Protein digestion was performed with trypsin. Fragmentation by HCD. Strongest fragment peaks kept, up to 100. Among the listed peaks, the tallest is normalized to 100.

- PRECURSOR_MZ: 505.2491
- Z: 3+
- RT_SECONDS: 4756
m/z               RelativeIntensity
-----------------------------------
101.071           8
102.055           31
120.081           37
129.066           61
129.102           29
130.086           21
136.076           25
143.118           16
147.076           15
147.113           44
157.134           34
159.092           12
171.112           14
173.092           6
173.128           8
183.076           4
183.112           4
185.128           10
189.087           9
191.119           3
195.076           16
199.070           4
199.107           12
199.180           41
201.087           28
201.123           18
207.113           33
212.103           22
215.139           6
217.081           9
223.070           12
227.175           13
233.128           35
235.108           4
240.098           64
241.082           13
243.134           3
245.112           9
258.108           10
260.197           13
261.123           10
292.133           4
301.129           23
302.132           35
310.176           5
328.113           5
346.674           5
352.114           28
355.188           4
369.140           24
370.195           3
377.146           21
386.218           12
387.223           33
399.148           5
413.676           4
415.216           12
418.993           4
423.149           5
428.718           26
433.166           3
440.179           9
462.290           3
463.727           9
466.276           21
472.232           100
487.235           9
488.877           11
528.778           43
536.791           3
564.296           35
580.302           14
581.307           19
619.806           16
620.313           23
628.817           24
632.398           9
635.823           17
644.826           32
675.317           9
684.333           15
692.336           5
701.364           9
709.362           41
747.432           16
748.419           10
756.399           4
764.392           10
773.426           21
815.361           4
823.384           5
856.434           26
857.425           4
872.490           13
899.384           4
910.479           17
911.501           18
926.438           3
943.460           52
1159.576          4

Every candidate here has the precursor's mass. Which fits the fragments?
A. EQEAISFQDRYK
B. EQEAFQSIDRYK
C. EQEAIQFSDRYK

Best fit: A
Ion types: b and y; matched: 14 for A, 8 for B and 10 for C.

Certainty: firm
Ions assigned:
ion	m/z
imm(Q)	101.071
a1+	102.055
imm(F)	120.081
y1-H2O+	129.102
y1-NH3+	130.086
imm(Y)	136.076
y2-NH3++	147.076
y1+	147.113
int AI-CO	157.134
int EA-CO	173.092
int IS-CO	173.128
int EA-H2O	183.076
int IS-H2O	183.112
int AI	185.128
int EA	201.087
int IS	201.123
int SF-CO	207.113
int SF	235.108
b2-H2O+	240.098
b2-NH3+	241.082
b2+	258.108
y2+	310.176
y5-NH3++	346.674
y5++	355.188
b3-H2O+	369.140
y6++	428.718
b4-H2O+	440.179
y7-NH3++	463.727
y3+	466.276
y7++	472.232
y8++	528.778
y9++	564.296
y4+	581.307
y10-H2O++	619.806
y10-H2O++ iso1	620.313
y10++	628.817
y11-NH3++	684.333
y5-NH3+	692.336
y5+	709.362
y6+	856.434
y7-NH3+	926.438
y7+	943.460